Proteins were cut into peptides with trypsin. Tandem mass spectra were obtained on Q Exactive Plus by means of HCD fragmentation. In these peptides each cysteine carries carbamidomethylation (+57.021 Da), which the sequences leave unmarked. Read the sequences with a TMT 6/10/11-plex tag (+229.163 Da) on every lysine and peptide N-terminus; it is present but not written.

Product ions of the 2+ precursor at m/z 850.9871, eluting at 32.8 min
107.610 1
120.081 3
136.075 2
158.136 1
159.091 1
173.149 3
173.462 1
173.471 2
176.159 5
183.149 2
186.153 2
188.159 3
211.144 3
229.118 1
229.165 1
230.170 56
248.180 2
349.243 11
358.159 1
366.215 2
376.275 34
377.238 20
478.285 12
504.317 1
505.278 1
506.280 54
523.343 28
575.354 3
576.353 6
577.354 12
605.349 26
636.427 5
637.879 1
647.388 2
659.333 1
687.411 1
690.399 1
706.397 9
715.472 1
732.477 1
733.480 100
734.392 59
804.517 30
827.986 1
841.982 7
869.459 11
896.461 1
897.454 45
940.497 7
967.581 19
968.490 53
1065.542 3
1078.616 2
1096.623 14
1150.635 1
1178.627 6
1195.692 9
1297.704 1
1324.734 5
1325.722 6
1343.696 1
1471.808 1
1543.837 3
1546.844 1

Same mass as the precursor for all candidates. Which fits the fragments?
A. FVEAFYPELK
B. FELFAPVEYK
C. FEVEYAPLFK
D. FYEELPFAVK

Chosen: C (FEVEYAPLFK). Ion matches (b and y): 6 for A, 6 for B, 17 for C and 4 for D.

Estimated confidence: 99%
Assignments: 120.081 = imm(F) | 136.075 = imm(Y) | 183.149 = internal PL-CO | 211.144 = internal PL | 229.118 = internal EV | 230.170 = tag ion | 349.243 = a(1) | 358.159 = internal EVE | 376.275 = y(1) | 377.238 = b(1) | 478.285 = a(2) | 506.280 = b(2) | 523.343 = y(2) | 577.354 = a(3) | 605.349 = b(3) | 636.427 = y(3) | 706.397 = a(4) | 715.472 = y(4)-H2O | 733.480 = y(4) | 734.392 = b(4) | 804.517 = y(5) | 841.982 = precursor-H2O++ | 869.459 = a(5) | 897.454 = b(5) | 940.497 = a(6) | 967.581 = y(6) | 968.490 = b(6) | 1065.542 = b(7) | 1078.616 = y(7)-H2O | 1096.623 = y(7) | 1150.635 = a(8) | 1178.627 = b(8) | 1195.692 = y(8) | 1324.734 = y(9)